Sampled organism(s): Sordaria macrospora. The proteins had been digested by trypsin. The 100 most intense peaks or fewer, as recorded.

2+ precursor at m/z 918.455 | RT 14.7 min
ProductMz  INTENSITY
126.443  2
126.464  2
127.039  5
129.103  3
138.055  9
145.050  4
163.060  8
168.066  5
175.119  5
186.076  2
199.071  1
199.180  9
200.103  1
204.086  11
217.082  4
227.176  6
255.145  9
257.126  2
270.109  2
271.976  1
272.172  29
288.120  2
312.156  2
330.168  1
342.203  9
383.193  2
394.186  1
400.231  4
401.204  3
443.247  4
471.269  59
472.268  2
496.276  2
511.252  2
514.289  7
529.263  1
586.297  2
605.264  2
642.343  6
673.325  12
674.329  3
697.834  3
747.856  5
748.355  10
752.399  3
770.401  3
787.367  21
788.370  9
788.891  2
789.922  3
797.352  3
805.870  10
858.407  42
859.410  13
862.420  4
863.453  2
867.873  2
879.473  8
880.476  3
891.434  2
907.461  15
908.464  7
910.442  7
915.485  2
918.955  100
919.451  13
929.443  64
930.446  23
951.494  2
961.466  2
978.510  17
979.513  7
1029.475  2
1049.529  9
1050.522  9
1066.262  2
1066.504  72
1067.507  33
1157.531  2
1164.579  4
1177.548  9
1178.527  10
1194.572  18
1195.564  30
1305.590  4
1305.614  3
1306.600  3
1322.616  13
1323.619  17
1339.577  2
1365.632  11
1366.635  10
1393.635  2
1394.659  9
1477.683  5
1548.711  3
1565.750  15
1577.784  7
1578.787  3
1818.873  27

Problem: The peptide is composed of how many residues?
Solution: 17 amino acid residues.

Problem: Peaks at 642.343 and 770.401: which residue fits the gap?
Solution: The difference is 128.058, which corresponds to glutamine (Q), residue mass 128.059.

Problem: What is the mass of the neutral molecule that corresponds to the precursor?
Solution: The value is 1834.895 Da, the product of (m/z − 1.00728) and 2.

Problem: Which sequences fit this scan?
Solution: LLDTAQQHAANSDAQPR
How sure: 99%

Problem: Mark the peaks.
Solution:
175.119 → y(1)
272.172 → y(2)
400.231 → y(3)
471.269 → y(4)
586.297 → y(5)
673.325 → y(6)
787.367 → y(7)
858.407 → y(8)
929.443 → y(9)
1066.504 → y(10)
1194.572 → y(11)
1322.616 → y(12)
747.856 → y(14)++
227.176 → b(2)
342.203 → b(3)
443.247 → b(4)
514.289 → b(5)
642.343 → b(6)
770.401 → b(7)
907.461 → b(8)
978.510 → b(9)
1049.529 → b(10)
1365.632 → b(13)
255.145 → y(2)-NH3
1177.548 → y(11)-NH3
1305.590 → y(12)-NH3
1477.683 → y(14)-NH3
496.276 → b(5)-H2O
752.399 → b(7)-H2O
961.466 → b(9)-NH3
199.180 → a(2)
879.473 → a(8)
199.071 → internal-DT-H2O
200.103 → internal-AQ
217.082 → internal-DT
257.126 → internal-QQ
270.109 → internal-DTA-H2O
288.120 → internal-DTA
312.156 → internal-LDT-H2O
330.168 → internal-LDT
394.186 → internal-QQH
401.204 → internal-LDTA
472.268 → y(4) 13C
674.329 → y(6) 13C
788.370 → y(7) 13C
859.410 → y(8) 13C
880.476 → a(8) 13C
908.464 → b(8) 13C
930.446 → y(9) 13C
979.513 → b(9) 13C
1067.507 → y(10) 13C
1306.600 → y(12)-NH3 13C
1323.619 → y(12) 13C
1366.635 → b(13) 13C